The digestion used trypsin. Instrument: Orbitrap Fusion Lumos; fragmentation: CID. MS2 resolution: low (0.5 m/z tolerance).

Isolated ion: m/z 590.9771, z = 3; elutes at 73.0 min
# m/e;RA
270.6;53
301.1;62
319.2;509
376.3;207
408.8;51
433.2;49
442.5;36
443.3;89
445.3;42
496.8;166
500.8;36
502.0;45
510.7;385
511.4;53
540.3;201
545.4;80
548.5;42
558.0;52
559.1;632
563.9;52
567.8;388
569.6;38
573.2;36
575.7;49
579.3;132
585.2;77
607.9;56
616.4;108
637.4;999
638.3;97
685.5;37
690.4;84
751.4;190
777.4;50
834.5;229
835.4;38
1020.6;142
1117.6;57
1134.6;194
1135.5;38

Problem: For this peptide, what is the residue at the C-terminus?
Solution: R (arginine).

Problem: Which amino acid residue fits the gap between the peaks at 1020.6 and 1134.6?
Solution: Difference 114.0, in line with asparagine (N) (residue mass 114.0).

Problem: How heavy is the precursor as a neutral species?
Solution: 1769.909 Da, where the mass equals 3 times (m/z − 1.00728).

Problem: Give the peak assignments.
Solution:
- 443.3: y4
- 540.3: y5 +P
- 270.6: y5++
- 637.4: y6 +P
- 319.2: y6++
- 751.4: y7 +N
- 376.3: y7++
- 442.5: b2 +[+229.1629]-VL
- 690.4: b4 +TM[+15.9949]
- 777.4: b5 +S
- 834.5: b6 +G
- 1020.6: b7 +W
- 510.7: b7++
- 1134.6: b8 +N
- 567.8: b8++
- 616.4: b9++ +P
- 502.0: b7-H2O++
- 1117.6: b8-NH3
- 559.1: b8-H2O++
- 301.1: a1
- 638.3: y6 isotope
- 835.4: b6 isotope
- 1135.5: b8 isotope

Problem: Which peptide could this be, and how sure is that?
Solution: [+229.1629]-VLTM[+15.9949]SGWNPPPGNR
Confidence in the match: 0.99
Lower-ranked matches: none close

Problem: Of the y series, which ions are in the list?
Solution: y4, y5, y6 and y7.

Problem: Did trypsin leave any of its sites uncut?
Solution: It has none.